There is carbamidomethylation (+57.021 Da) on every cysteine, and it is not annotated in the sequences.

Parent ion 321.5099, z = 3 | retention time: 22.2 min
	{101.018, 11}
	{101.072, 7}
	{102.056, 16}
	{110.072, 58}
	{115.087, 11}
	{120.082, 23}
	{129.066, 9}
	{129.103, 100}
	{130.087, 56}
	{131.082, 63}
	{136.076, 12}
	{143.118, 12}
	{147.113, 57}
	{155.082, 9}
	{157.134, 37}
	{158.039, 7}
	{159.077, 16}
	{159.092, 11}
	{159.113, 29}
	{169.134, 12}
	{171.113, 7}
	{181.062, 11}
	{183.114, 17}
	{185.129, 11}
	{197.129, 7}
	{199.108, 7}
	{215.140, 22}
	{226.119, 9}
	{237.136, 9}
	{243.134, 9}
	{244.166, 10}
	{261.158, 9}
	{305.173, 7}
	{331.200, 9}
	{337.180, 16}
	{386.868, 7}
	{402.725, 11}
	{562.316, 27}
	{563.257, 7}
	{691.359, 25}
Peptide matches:
  SALEQMRK: 98%
Chemical formula: C39H71N13O13S | Calculated monoisotopic mass: 961.5015 Da | Precursor mass error: +6.6 ppm | Bond coverage: 4 of 7 | Precursor neutral mass: 961.508 Da | Stretches of unproven order: S1-A2, Q5-R7
Peak assignments: 147.113: y1 | 562.316: y4 | 691.359: y5 | 402.725: y6++ | 159.077: b2 | 129.103: y1-H2O | 130.087: y1-NH3 | 337.180: y5-H2O++ | 131.082: a2 | 244.166: a3 | 101.072: immonium Q | 102.056: immonium E

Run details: Origin (species): Homo sapiens. Enzymatic digestion was performed using trypsin. The fragments were produced by HCD.